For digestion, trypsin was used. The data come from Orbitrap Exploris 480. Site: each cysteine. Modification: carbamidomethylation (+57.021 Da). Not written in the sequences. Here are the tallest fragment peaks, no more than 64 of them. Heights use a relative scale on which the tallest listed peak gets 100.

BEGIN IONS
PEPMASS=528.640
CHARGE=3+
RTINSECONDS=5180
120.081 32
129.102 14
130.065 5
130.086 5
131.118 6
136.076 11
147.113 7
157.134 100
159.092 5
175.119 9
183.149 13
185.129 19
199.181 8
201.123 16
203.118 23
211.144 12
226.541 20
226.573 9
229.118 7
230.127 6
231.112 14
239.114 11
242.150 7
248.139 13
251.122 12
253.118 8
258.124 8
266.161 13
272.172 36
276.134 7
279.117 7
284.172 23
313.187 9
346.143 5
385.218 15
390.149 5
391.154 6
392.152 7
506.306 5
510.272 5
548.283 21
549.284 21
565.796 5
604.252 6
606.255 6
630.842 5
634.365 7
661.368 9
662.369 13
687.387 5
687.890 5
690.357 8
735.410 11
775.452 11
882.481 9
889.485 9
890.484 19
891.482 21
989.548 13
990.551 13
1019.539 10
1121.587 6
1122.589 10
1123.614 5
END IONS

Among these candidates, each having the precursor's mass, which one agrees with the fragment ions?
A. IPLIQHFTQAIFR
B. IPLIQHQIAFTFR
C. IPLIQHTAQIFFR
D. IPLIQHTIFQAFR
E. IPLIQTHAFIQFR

Result: A, IPLIQHFTQAIFR.

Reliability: 99%
Fragment matches:
  175.12 y1
  506.31 y4
  634.37 y5
  735.41 y6
  882.48 y7
  1019.54 y8
  510.27 y8^2
  630.84 y10^2
  687.39 y11^2
  211.14 b2
  183.15 a2
  120.08 imm F
  687.89 y11^2+i